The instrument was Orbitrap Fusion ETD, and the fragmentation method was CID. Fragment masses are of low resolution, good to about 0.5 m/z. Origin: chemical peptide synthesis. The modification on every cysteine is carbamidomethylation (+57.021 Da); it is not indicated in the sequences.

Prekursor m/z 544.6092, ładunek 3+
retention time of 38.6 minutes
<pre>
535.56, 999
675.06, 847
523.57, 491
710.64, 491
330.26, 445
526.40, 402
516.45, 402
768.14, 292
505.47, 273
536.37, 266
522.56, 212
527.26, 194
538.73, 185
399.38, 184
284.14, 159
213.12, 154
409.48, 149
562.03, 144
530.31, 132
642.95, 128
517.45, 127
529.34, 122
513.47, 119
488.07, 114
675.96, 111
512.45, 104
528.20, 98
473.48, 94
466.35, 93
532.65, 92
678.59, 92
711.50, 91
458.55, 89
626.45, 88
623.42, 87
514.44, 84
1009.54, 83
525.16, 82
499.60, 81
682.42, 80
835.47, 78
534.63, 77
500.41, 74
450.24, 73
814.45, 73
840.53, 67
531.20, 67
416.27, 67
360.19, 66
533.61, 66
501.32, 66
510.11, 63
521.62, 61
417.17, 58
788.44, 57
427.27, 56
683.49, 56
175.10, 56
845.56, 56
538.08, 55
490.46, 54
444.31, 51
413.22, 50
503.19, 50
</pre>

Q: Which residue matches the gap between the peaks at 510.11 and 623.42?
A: The observed gap, 113.31, agrees with the residue mass of leucine or isoleucine (L/I), 113.08.

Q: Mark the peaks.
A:
y1	175.10
y3	416.27
y8	1009.54
y8^2+	505.47
y9^2+	562.03
y10^2+	626.45
y11^2+	675.06
y12^2+	710.64
y13^2+	768.14
y13^3+	512.45
b2	213.12
b3	284.14
b5	510.11
b6	623.42
b8	835.47
b10^2+	535.56
b8-H2O^2+	409.48
b10-H2O^2+	526.40
y6^2+ or y3-NH3	399.38
parent-H2O^3+	538.73

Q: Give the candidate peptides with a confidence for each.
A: PDAPELPDFSM[+15.9949]LKR
Chance of being right: 0.99

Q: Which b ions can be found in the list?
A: b2, b3, b5, b6, b8 and b10.

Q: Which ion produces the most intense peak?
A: The peak at m/z 535.56 belongs to b10^2+, i.e. the first 10 residues (PDAPELPDFS), charge 2+.

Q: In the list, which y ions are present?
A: y1, y3, y8, y9, y10, y11, y12 and y13.

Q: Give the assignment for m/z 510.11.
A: What appears at m/z 510.11 is b5, namely the first 5 residues (PDAPE), charge 1+.